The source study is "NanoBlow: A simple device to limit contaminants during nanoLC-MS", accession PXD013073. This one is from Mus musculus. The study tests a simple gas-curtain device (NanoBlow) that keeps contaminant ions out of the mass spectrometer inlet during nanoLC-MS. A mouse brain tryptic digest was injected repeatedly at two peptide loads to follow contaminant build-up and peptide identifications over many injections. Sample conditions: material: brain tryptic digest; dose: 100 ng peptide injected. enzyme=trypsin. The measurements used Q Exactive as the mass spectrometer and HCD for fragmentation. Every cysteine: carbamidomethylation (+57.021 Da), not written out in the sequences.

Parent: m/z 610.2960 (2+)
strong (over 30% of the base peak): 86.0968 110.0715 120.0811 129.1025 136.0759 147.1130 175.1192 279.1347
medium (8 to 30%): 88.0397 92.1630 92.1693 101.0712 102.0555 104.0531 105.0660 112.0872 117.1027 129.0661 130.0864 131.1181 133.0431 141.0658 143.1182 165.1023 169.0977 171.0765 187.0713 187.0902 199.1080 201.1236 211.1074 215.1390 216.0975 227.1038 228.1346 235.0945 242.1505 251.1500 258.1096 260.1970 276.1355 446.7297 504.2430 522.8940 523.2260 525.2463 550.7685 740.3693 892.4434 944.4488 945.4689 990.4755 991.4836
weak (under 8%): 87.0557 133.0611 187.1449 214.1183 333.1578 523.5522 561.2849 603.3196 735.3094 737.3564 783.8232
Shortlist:
- FQGFHVAEER	high
Modifications: none
Elemental formula: C55H78N16O16
Monoisotopic mass: 1218.5782 Da
Mass error: -0.6 ppm
Intensity explained: 21%
Taxon: Mus musculus
Fragment annotation: 175.12 = y1+ | 504.24 = y4+ | 603.32 = y5+ | 740.37 = y6+ | 944.45 = y8+ | 276.14 = b2+ | 333.16 = b3+ | 101.07 = imm Q | 102.06 = imm E | 110.07 = imm H | 112.09 = imm R-NH3 | 120.08 = imm F